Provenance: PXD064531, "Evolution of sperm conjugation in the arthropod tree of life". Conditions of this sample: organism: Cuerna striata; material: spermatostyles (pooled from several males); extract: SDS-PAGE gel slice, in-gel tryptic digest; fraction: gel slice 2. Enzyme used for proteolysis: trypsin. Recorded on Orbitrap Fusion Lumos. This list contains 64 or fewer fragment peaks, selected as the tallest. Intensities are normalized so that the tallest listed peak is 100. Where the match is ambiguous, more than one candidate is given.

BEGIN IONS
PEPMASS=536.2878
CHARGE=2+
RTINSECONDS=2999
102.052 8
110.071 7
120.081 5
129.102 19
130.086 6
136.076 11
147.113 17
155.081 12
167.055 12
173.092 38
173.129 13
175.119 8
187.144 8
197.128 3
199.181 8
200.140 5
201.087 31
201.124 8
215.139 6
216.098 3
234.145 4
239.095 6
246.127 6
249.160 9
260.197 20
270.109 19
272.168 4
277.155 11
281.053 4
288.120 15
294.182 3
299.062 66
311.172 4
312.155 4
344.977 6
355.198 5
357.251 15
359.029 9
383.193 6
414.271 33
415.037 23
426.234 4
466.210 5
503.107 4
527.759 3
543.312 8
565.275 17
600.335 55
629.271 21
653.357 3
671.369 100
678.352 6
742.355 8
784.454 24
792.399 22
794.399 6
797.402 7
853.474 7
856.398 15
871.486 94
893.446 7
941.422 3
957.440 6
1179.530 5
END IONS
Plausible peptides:
- AESLAGEGPLK [99%]
Elemental formula: C46H78N12O17
Monoisotopic mass: 1070.5608 Da
Precursor error: +0.2 ppm
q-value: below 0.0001
Protein: GP-PDE domain-containing protein (g.30802, A0A1B6ETP9)
Location: 32-42
Neutral mass: 1070.561 Da
Fragment matches:
671.369 → y7
871.486 → y9
600.335 → y6
173.092 → a2
414.271 → y4
201.087 → b2
784.454 → y8
260.197 → y2
129.102 → y1-H2O
270.109 → b3-H2O
147.113 → y1
288.120 → b3
357.251 → y3
173.129 → int. SL-CO
155.081 → int. GP
543.312 → y5
201.124 → int. SL
853.474 → y9-H2O
383.193 → b4-H2O
130.086 → y1-NH3
653.357 → y7-H2O